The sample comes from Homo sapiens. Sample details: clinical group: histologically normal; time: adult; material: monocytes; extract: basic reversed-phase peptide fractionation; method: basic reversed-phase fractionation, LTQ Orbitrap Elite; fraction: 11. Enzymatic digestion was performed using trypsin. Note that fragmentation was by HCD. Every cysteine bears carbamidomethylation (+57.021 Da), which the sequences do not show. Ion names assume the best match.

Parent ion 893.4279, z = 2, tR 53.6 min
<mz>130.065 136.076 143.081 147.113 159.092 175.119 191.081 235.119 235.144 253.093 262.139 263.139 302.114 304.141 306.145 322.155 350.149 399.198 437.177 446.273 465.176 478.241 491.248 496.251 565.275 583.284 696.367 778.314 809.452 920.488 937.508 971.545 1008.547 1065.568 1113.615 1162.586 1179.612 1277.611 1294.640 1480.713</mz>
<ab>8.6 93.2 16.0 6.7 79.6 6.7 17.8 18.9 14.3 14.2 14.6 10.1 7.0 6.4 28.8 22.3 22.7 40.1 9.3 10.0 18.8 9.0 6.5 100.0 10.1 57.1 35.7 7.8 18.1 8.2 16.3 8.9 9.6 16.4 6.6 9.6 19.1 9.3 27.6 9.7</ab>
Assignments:
m/z 147.113: y1 +K
m/z 262.139: y2 +D
m/z 399.198: y3 +H
m/z 496.251: y4 +P
m/z 583.284: y5 +S
m/z 696.367: y6 +I
m/z 809.452: y7 +I
m/z 937.508: y8 +Q
m/z 1008.547: y9 +A
m/z 1065.568: y10 +G
m/z 1179.612: y11 +N
m/z 1294.640: y12 +D
m/z 1480.713: y13 +W
m/z 143.081: b1 +(+43.01)-V
m/z 306.145: b2 +Y
m/z 778.314: b6
m/z 478.241: y4-H2O
m/z 565.275: y5-H2O
m/z 920.488: y8-NH3
m/z 1162.586: y11-NH3
m/z 1277.611: y12-NH3
m/z 235.119: PH internal
m/z 253.093: HD internal
m/z 302.114: WD internal
m/z 322.155: YW-CO internal
m/z 350.149: YW internal
m/z 437.177: SPHD internal
m/z 465.176: YWD internal
m/z 136.076: imm Y
m/z 159.092: imm W
Peptide: (+43.01)-VYWDNGAQIISPHDK
Match confidence: almost certain
Mods: carbamylation on the N-terminus
Calculated monoisotopic mass: 1784.8482 Da
Precursor mass error: -3.9 ppm
Bond coverage: 14 of 14
Organism: Homo sapiens
Observed mass: 1784.841 Da